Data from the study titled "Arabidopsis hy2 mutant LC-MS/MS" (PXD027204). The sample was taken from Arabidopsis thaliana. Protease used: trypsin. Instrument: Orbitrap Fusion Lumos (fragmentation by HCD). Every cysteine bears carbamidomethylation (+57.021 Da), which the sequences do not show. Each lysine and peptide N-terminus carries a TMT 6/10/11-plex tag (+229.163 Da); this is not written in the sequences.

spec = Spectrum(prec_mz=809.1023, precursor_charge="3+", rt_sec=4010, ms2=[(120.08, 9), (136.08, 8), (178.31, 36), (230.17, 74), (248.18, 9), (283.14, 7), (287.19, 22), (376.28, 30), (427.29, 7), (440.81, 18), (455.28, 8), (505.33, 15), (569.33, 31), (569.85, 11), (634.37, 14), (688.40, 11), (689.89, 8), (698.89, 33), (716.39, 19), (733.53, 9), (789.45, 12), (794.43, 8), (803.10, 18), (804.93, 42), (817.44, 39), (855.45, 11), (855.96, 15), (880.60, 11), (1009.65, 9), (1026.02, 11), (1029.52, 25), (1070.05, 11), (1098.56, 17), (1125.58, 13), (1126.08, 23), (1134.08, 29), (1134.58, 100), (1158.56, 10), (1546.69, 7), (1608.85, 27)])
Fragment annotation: [(376.28, "y1 +K"), (733.53, "y2 +K"), (880.60, "y3 +F"), (440.81, "y3(2+)"), (1009.65, "y4 +E"), (505.33, "y4(2+)"), (569.85, "y5(2+) +E"), (634.37, "y6(2+) +E"), (698.89, "y7(2+) +E"), (1608.85, "y9 +PD"), (804.93, "y9(2+)"), (855.45, "y10(2+) +T"), (1070.05, "y14(2+)"), (287.19, "b1 +G"), (455.28, "b3 +PA"), (569.33, "b4 +N"), (716.39, "b5 +F"), (817.44, "b6 +T"), (1029.52, "b8 +PD"), (1158.56, "b9 +E"), (689.89, "y7-H2O(2+)"), (427.29, "a3"), (688.40, "a5"), (789.45, "a6"), (803.10, "precursor-H2O(3+)"), (283.14, "internal PAN"), (120.08, "imm(F)"), (230.17, "intact tag"), (855.96, "y10(2+) isotope")]
Rank 1: GPANFTPDEEEEFKK
Posterior probability: 0.99
Runners-up: n/a
PTMs: only the fixed ones
Formula: C101[13C]12H172N21[15N]3O34
Precursor error: +2.9 ppm
Observed mass: 2424.285 Da